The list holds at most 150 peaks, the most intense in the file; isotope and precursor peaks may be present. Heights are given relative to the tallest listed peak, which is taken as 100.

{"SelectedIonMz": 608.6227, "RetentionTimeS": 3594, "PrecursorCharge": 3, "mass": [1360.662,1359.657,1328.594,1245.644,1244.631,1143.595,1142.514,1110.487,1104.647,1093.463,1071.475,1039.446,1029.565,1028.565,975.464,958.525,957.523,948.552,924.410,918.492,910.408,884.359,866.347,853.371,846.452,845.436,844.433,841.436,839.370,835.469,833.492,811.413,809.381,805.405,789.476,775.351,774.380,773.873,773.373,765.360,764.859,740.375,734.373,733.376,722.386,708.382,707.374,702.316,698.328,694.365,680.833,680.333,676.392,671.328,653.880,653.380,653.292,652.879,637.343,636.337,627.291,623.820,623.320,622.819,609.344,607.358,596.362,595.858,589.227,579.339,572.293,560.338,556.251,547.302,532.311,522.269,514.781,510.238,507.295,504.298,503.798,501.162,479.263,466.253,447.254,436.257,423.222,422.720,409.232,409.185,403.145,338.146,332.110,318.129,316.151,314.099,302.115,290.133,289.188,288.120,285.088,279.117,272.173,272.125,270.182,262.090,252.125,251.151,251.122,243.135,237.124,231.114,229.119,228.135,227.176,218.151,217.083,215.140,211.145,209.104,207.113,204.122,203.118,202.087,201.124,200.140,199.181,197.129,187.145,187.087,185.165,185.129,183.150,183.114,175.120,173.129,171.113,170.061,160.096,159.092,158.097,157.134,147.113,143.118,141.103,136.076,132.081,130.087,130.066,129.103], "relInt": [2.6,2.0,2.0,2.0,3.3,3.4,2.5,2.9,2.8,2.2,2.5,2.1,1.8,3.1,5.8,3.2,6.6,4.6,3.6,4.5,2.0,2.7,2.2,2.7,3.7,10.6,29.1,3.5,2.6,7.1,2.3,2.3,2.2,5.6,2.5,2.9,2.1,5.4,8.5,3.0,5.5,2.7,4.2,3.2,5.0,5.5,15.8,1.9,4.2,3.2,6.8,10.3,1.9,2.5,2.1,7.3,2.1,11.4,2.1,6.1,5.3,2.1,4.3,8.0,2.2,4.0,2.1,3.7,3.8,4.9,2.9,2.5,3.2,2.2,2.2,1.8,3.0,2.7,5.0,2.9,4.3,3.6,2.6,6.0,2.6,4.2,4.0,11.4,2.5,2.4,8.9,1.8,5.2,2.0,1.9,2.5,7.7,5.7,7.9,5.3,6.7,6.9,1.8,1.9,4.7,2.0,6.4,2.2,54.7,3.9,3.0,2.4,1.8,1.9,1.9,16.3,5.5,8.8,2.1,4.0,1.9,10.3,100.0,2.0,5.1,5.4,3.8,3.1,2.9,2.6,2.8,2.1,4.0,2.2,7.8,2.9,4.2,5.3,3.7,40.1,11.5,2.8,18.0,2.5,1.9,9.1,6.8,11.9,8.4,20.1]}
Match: FMWDTDAIHAEAFAAK (prob. 99%)
Modified residues: none
Share of listed intensity explained: 51%
Backbone bonds with an ion: 14 of 15
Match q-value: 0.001
Assignments: 251.122: a2, 159.092: imm. W, 844.433: y8, 129.103: y1-H2O, 147.113: y1, 218.151: y2, 707.374: y7, 130.087: y1-NH3, 422.720: y8(2+), 845.436: y8 isotope, 680.333: y13(2+), 403.145: internal DTDA, 773.373: y14(2+), 622.819: y12(2+), 289.188: y3, 302.115: internal WD, 279.117: b2, 680.833: y13(2+) isotope, 957.523: y9, 252.125: a2 isotope, 636.337: y6, 290.133: internal MW-CO, 708.382: y7 isotope, 217.083: internal DT, 764.859: y14-NH3(2+), 773.873: y14(2+) isotope, 200.140: y2-H2O, 288.120: internal TDA, 332.110: internal DTD, 201.124: y2-NH3, 507.295: y5, 623.320: y12(2+) isotope, 436.257: y4, 423.222: y8(2+) isotope, 209.104: internal HA, 160.096: imm. W isotope, 1244.631: y12, 958.525: y9 isotope, 1028.565: y10, 514.781: y10(2+), 765.360: y14-NH3(2+) isotope, 572.293: y11(2+), 157.134: internal AI-CO, 479.263: y9(2+), 839.370: b15(2+), 1360.662: y13 isotope, 671.328: y13-H2O(2+), 314.099: internal DTD-H2O, 409.185: internal HAEA, 251.151: internal IH, 185.129: internal AI, 774.380: y14(2+) 2nd isotope, 623.820: y12(2+) 2nd isotope, 637.343: y6 isotope, 1245.644: y12 isotope, 318.129: internal MW, 1359.657: y13, 272.125: internal AEA, 338.146: internal HAE, 1029.565: y10 isotope

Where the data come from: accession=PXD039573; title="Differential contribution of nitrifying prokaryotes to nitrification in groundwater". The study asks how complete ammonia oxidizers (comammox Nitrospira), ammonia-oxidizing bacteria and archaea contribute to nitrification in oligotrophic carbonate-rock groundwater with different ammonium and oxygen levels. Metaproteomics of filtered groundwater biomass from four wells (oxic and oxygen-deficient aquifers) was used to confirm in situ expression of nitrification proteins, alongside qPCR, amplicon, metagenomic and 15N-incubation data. The sample: material: groundwater filter biomass (0.2 µm); setting: karstic carbonate rock aquifer groundwater; extract: phenol-chloroform protein extract, in-gel tryptic digest. The protease here was trypsin. The instrument in this experiment was Q Exactive HF; ions were fragmented by HCD.